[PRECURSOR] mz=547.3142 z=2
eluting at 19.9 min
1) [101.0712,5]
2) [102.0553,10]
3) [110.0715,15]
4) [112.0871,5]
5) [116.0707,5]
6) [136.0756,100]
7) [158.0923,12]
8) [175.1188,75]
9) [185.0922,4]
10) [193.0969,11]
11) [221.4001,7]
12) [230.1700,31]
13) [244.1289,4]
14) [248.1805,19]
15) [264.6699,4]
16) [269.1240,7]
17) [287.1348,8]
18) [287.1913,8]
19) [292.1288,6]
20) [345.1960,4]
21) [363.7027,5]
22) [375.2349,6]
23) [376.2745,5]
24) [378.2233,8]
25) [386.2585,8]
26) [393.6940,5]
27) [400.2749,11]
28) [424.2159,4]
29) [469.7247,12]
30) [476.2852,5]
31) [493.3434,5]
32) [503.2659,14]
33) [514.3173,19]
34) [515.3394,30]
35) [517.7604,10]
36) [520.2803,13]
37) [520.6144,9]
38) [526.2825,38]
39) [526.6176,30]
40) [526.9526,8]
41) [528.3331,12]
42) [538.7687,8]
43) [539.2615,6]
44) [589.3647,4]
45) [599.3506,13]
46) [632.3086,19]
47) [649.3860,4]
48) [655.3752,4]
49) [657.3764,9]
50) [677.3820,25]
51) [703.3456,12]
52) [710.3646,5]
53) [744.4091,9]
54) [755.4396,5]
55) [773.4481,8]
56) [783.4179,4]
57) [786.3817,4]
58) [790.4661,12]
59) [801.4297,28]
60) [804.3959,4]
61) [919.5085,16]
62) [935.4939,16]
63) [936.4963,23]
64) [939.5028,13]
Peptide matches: {"[+229.1629]-GVQYIER": 0.99}
Explained intensity: 40% | Bonds covered: 6 of 6 | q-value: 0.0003 | Measured neutral mass: 1092.614 Da
Interpreted peaks: Imm-Q (101.0712); Imm-E (102.0553); Imm-R-NH3 (112.0871); Imm-Y (136.0756); y1-NH3 (158.0923); y1 (175.1188); whole tag (230.1700); y2-NH3 (287.1348); b1 (287.1913); b2 (386.2585); b3 (514.3173); a4 (649.3860); b4 (677.3820); b5 (790.4661); b6 (919.5085)

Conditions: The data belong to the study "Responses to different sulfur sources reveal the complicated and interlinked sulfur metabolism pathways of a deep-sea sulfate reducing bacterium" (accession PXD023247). Sample species: Oceanidesulfovibrio marinus. Recorded for this sample: run type: fraction series; strain: CS1; material: cells. enzyme=trypsin. Measured on Q Exactive Plus (HCD).